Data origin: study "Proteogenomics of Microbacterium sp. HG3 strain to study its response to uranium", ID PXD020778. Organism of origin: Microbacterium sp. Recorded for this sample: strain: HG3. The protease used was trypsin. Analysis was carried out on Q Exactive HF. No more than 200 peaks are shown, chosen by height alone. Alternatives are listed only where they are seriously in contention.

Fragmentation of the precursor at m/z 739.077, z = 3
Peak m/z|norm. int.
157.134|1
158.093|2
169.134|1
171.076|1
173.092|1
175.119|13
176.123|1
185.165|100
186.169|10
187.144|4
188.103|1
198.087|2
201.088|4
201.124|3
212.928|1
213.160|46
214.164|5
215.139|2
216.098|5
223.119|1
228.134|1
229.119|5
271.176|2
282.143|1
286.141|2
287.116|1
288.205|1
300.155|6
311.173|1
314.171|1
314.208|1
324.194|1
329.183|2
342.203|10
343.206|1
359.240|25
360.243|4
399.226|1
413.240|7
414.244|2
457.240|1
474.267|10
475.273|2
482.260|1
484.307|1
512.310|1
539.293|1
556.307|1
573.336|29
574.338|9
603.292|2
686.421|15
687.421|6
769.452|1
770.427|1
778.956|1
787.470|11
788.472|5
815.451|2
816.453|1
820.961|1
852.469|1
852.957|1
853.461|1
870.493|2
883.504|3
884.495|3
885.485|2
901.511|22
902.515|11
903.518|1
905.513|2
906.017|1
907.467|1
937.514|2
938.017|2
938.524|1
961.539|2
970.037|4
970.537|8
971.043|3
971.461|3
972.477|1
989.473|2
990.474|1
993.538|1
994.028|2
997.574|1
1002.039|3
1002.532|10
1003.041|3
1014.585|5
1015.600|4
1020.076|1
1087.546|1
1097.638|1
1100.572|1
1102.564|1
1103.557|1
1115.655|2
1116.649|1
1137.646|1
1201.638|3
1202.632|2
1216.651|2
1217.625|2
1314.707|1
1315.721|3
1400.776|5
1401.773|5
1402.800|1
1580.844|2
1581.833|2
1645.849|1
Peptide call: LVEAVM(+15.99)RPSTTLNTIVDALR (prob. 0.99)
Mods: oxidation on M6
Backbone bonds with an ion: 14 of 19
Measured neutral mass: 2214.209 Da
Annotated peaks: 185.165 a2, 213.160 b2, 573.336 y5, 359.240 y3, 901.511 y8, 686.421 y6, 175.119 y1, 787.470 y7, 902.515 y8 13C, 342.203 b3, 186.169 a2 13C, 474.267 y4, 574.338 y5 13C, 970.537 y18-CH4SO^2+ 13C, 413.240 b4, 687.421 y6 13C, 300.155 int(VEA), 214.164 b2 13C, 788.472 y7 13C, 229.119 int(VE), 1401.773 y13 13C, 1400.776 y13, 216.098 int(NT), 360.243 y3 13C, 187.144 int(TL-CO), 970.037 y18-CH4SO^2+, 201.088 int(EA), 1002.039 y18^2+, 971.043 y18-CH4SO^2+ 13C2, 201.124 int(VE-CO), 883.504 y8-H2O, 937.514 y17^2+, 215.139 int(TL), 938.017 y17^2+ 13C, 905.513 y17-CH4SO^2+, 815.451 b7, 198.087 int(NT-H2O), 414.244 b4 13C, 475.273 y4 13C, 286.141 int(PST), 158.093 y1-NH3, 271.176 y2-NH3, 329.183 int(TLN), 906.017 y17-CH4SO^2+ 13C, 343.206 b3 13C, 228.134 int(LN), 512.310 b5, 173.092 int(EA-CO), 288.205 y2, 311.173 int(TLN-H2O), 1100.572 b10, 1314.707 b12, 903.518 y8 13C2, 938.524 y17^2+ 13C2, 314.208 a3, 176.123 y1 13C, 457.240 y4-NH3, 188.103 int(NT-CO), 997.574 y9-NH3, 556.307 y5-NH3, 1097.638 y10-H2O, 816.453 b7 13C, 324.194 b3-H2O, 769.452 y7-H2O, 399.226 int(VEAV), 282.143 int(VEA-H2O)